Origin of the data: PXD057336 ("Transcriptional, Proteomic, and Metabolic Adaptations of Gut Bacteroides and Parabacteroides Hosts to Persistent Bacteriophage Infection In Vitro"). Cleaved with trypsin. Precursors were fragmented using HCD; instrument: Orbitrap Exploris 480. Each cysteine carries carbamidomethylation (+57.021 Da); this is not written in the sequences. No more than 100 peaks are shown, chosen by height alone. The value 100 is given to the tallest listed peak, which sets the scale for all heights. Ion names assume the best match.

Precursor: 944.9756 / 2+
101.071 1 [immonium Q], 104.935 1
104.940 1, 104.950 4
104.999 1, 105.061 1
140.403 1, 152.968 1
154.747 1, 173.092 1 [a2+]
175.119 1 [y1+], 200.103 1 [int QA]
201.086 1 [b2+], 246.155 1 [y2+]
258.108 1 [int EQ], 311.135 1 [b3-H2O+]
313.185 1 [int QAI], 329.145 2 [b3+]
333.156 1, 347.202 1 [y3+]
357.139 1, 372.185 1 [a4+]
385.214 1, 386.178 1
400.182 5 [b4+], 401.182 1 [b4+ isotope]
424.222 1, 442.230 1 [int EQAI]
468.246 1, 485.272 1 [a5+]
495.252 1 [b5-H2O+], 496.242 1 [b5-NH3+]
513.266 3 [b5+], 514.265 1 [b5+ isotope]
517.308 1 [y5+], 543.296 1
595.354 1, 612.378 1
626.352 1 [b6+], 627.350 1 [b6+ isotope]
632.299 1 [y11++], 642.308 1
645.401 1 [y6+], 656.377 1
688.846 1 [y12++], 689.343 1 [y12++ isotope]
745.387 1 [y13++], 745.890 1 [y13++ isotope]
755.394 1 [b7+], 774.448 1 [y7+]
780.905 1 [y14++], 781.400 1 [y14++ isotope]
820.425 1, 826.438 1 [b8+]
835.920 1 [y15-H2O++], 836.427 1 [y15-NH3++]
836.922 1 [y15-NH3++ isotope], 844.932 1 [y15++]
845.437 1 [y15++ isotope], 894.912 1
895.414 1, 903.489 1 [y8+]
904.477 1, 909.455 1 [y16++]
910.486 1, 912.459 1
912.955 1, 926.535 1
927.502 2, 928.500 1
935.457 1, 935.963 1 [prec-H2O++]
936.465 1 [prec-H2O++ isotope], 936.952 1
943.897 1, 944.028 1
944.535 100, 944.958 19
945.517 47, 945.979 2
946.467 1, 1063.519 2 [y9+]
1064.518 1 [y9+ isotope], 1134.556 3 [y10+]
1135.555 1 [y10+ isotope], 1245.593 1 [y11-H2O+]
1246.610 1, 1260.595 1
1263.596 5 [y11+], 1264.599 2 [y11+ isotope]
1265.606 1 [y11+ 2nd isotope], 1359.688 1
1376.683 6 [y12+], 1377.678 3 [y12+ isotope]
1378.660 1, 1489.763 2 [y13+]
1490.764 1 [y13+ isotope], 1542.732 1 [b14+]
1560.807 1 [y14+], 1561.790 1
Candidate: AEQAIIEACEEKGLTAR
Estimated probability: 99%
Calculated mass: 1887.9360 Da
Matched intensity: 23%
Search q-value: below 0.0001
Protein's organism: Bacteroides intestinalis
Observed mass: 1887.937 Da